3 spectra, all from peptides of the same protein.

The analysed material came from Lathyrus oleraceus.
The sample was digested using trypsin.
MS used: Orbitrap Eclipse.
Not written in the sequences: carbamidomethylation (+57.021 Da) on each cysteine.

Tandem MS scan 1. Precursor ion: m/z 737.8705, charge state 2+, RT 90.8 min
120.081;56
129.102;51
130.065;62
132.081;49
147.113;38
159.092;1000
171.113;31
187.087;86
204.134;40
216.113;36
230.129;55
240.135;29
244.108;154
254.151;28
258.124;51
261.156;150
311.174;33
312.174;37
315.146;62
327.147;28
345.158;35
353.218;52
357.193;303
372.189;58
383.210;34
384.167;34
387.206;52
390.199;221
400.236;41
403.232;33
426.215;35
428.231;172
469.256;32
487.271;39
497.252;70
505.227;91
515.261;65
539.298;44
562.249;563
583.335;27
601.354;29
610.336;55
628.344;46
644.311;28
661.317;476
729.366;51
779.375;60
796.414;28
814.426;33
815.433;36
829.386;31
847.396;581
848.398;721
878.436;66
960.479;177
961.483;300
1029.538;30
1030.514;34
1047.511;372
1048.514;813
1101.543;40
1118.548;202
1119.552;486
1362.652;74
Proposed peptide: LGWASLWVGDEGGK 99%
Peak identities:
120.081;56 ?
129.102;51 y1-H2O
130.065;62 ?
132.081;49 ?
147.113;38 y1
159.092;1000 immonium W
171.113;31 b2
187.087;86 ?
204.134;40 y2
216.113;36 internal-GW-CO
230.129;55 internal-WA-CO
240.135;29 ?
244.108;154 internal-GW
254.151;28 ?
258.124;51 internal-WA
261.156;150 y3
311.174;33 ?
312.174;37 ?
315.146;62 internal-GWA
327.147;28 internal-WAS-H2O
345.158;35 internal-WAS
353.218;52 ?
357.193;303 b3
372.189;58 y4-H2O
383.210;34 ?
384.167;34 ?
387.206;52 internal-SLW
390.199;221 y4
400.236;41 a4
403.232;33 ?
426.215;35 ?
428.231;172 b4
469.256;32 ?
487.271;39 a5
497.252;70 b5-H2O
505.227;91 y5
515.261;65 b5
539.298;44 ?
562.249;563 y6
583.335;27 ?
601.354;29 ?
610.336;55 b6-H2O
628.344;46 b6
644.311;28 y12-NH3^2+
661.317;476 y7
729.366;51 ?
779.375;60 ?
796.414;28 b7-H2O
814.426;33 b7
815.433;36 ?
829.386;31 y8-H2O
847.396;581 y8
848.398;721 ?
878.436;66 ?
960.479;177 y9
961.483;300 ?
1029.538;30 ?
1030.514;34 ?
1047.511;372 y10
1048.514;813 ?
1101.543;40 ?
1118.548;202 y11
1119.552;486 ?
1362.652;74 ?

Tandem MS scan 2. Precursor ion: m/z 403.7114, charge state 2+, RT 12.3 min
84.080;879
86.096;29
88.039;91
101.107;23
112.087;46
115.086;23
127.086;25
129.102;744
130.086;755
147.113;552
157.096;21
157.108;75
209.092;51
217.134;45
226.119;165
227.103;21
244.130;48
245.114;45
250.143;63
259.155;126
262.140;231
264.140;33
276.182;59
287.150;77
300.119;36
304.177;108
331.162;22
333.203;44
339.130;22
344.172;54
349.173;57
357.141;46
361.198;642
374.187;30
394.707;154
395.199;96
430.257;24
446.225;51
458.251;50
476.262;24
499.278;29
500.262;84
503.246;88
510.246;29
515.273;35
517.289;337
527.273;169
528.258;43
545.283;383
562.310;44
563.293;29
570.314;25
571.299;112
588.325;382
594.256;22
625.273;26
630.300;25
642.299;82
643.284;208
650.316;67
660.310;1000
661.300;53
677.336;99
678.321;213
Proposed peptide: RFGPSDK 99%
Peak identities:
84.080;879 immonium K-NH3
86.096;29 ?
88.039;91 immonium D
101.107;23 immonium K
112.087;46 immonium R-NH3
115.086;23 ?
127.086;25 ?
129.102;744 y1-H2O
130.086;755 y1-NH3
147.113;552 y1
157.096;21 ?
157.108;75 ?
209.092;51 ?
217.134;45 ?
226.119;165 ?
227.103;21 ?
244.130;48 y2-H2O
245.114;45 y2-NH3
250.143;63 ?
259.155;126 ?
262.140;231 y2
264.140;33 b5-H2O^2+
276.182;59 a2
287.150;77 b2-NH3
300.119;36 internal-PSD
304.177;108 b2
331.162;22 y3-H2O
333.203;44 a3
339.130;22 ?
344.172;54 b3-NH3
349.173;57 y3
357.141;46 internal-GPSD
361.198;642 b3
374.187;30 ?
394.707;154 prec-H2O^2+
395.199;96 prec-NH3^2+
430.257;24 a4
446.225;51 y4
458.251;50 b4
476.262;24 ?
499.278;29 ?
500.262;84 ?
503.246;88 y5
510.246;29 ?
515.273;35 ?
517.289;337 a5
527.273;169 b5-H2O
528.258;43 b5-NH3
545.283;383 b5
562.310;44 ?
563.293;29 ?
570.314;25 ?
571.299;112 ?
588.325;382 ?
594.256;22 ?
625.273;26 ?
630.300;25 ?
642.299;82 b6-H2O
643.284;208 b6-NH3
650.316;67 y6
660.310;1000 b6
661.300;53 ?
677.336;99 ?
678.321;213 ?

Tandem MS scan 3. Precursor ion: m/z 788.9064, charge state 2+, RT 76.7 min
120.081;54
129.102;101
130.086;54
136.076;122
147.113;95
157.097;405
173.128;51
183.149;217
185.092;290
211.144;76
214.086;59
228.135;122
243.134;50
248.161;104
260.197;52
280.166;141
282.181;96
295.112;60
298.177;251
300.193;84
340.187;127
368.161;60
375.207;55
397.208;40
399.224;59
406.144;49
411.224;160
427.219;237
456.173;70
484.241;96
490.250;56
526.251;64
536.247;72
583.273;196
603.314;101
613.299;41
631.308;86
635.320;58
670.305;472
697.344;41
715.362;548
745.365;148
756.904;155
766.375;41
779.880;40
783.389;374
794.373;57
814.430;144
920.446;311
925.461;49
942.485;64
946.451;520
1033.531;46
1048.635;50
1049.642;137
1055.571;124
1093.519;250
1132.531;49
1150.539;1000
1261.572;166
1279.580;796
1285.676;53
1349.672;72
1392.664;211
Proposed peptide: VQFM(ox)LQVPQDDIK 99%
Peak identities:
120.081;54 immonium F
129.102;101 y1-H2O
130.086;54 y1-NH3
136.076;122 ?
147.113;95 y1
157.097;405 ?
173.128;51 ?
183.149;217 ?
185.092;290 ?
211.144;76 ?
214.086;59 ?
228.135;122 b2
243.134;50 ?
248.161;104 ?
260.197;52 y2
280.166;141 ?
282.181;96 ?
295.112;60 ?
298.177;251 ?
300.193;84 ?
340.187;127 ?
368.161;60 ?
375.207;55 b3
397.208;40 ?
399.224;59 ?
406.144;49 ?
411.224;160 ?
427.219;237 ?
456.173;70 ?
484.241;96 ?
490.250;56 y4
526.251;64 ?
536.247;72 ?
583.273;196 ?
603.314;101 ?
613.299;41 ?
631.308;86 ?
635.320;58 b5
670.305;472 ?
697.344;41 y6-H2O
715.362;548 y6
745.365;148 b6-H2O
756.904;155 prec-CH4SO^2+
766.375;41 ?
779.880;40 ?
783.389;374 ?
794.373;57 ?
814.430;144 y7
920.446;311 ?
925.461;49 y8-NH3
942.485;64 y8
946.451;520 ?
1033.531;46 ?
1048.635;50 ?
1049.642;137 ?
1055.571;124 y9
1093.519;250 ?
1132.531;49 ?
1150.539;1000 ?
1261.572;166 ?
1279.580;796 ?
1285.676;53 y11-CH4SO
1349.672;72 y11
1392.664;211 ?
Likely interfering peptide: SPIEGFYLSGDYTK, 2+, precursor 788.88. Ions: b2 (185.092), y2 (248.161), b3 (298.177), y3 (411.224), b4 (427.219), b5 (484.241), y4 (526.251), y5 (583.273), b6 (631.308), y6 (670.305), y7 (783.389), b7 (794.373), y8 (946.451), y9 (1093.519), y10 (1150.539), y11 (1279.580), y12 (1392.664)

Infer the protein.
Outer envelope pore protein 37, chloroplastic (OEP37, Q4LDF9, Pisum sativum).

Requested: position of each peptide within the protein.
RFGPSDK (238-244), LGWASLWVGDEGGK (280-293), VQFMLQVPQDDIK (303-315).

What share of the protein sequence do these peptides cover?
10% coverage, from 34 of 329 residues.